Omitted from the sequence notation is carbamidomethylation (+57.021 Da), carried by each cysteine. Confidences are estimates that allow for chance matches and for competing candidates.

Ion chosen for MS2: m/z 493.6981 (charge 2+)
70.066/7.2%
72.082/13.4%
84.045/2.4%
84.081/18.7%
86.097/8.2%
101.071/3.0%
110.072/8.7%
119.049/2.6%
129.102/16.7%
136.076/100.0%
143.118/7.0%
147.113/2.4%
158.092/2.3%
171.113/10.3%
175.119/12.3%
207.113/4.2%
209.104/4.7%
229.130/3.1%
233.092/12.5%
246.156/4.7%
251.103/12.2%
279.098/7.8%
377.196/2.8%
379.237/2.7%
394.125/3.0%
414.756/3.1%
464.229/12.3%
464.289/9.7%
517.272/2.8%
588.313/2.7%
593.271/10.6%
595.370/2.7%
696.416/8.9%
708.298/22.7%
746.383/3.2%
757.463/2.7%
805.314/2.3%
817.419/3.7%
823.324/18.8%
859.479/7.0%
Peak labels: [(175.119, "y1"), (246.156, "y2"), (377.196, "y3"), (464.229, "y4"), (593.271, "y5"), (708.298, "y6"), (823.324, "y7"), (279.098, "b2"), (394.125, "b3"), (158.092, "y1-NH3"), (229.130, "y2-NH3"), (805.314, "y7-H2O"), (251.103, "a2"), (84.045, "immonium E-H2O"), (136.076, "immonium Y")]
Interpretation: YDDESMAR
P(correct): 0.99
Alternative assignments: none
Modified residues: none; Molecular formula: C39H59N11O17S; Mass error: +0.5 ppm; Observed mass: 985.382 Da; Order not shown by the fragments: none
Probable co-eluting peptide: VAASAAAAEAR, 2+, precursor 494.26. Ions: b2 171.113, y5 517.272, y6 588.313, y8 746.383, y9 817.419

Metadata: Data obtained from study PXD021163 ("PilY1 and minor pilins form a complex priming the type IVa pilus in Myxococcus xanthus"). The sample analysed here came from Myxococcus xanthus DK 1622. Enzymatic digestion was performed using trypsin. Instrument used: Q Exactive.